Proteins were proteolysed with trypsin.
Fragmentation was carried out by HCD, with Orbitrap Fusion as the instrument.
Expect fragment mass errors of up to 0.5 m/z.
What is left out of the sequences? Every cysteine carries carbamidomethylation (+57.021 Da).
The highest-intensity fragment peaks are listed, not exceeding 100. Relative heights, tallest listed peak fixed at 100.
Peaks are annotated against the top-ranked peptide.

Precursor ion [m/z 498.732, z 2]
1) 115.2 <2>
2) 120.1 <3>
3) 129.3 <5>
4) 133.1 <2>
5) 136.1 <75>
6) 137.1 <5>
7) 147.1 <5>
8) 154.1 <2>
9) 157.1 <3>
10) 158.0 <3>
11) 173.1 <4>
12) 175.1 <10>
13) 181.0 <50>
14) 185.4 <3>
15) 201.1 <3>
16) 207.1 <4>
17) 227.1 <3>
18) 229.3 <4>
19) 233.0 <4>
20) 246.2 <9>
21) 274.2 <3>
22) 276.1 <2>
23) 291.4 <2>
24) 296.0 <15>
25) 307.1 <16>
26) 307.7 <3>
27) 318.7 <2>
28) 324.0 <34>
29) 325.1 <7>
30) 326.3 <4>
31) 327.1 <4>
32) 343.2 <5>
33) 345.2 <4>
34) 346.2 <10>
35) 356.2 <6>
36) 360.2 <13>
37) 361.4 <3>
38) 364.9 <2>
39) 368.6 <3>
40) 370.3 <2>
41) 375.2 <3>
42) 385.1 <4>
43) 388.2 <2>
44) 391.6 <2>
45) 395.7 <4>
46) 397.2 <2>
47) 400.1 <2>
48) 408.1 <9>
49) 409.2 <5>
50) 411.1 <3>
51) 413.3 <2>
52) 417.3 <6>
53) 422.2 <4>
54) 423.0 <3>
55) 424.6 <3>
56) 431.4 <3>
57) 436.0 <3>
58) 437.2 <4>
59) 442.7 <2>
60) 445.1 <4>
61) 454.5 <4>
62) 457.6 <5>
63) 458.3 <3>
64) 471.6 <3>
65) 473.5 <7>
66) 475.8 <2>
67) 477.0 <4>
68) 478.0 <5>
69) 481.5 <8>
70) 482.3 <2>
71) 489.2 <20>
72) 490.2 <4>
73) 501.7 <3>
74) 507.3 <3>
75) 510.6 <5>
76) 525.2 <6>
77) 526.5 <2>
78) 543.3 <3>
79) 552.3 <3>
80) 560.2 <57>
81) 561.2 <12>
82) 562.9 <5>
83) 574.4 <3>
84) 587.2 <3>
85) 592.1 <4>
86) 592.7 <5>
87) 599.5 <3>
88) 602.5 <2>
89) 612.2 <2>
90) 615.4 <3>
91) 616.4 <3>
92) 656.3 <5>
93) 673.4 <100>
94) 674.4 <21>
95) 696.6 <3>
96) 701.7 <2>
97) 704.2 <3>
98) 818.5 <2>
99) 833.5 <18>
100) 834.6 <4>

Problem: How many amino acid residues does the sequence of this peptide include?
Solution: 8 amino acid residues.

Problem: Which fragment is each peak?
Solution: 175.1 (y1) | 246.2 (y2) | 360.2 (y3) | 489.2 (y4) | 560.2 (y5) | 673.4 (y6) | 833.5 (y7) | 324.0 (b2) | 437.2 (b3) | 157.1 (y1-H2O) | 343.2 (y3-NH3) | 656.3 (y6-NH3) | 408.1 (y7-H2O^2) | 307.1 (b2-NH3) | 296.0 (a2) | 361.4 (y3 13C) | 561.2 (y5 13C) | 674.4 (y6 13C) | 834.6 (y7 13C)

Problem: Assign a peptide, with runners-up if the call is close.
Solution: YCLAENAR, confident, 99%

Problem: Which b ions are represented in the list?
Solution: b2 and b3.

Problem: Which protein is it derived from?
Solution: AMP-binding protein (KEC54_01480, A0AAX3WIE2), residues 18 to 25; the same sequence is also encoded elsewhere (other genes: 2).

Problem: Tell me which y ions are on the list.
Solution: y1, y2, y3, y4, y5, y6 and y7.

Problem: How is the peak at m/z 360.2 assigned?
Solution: Assignment for m/z 360.2: y3, i.e. the last 3 residues (NAR), charge 1+.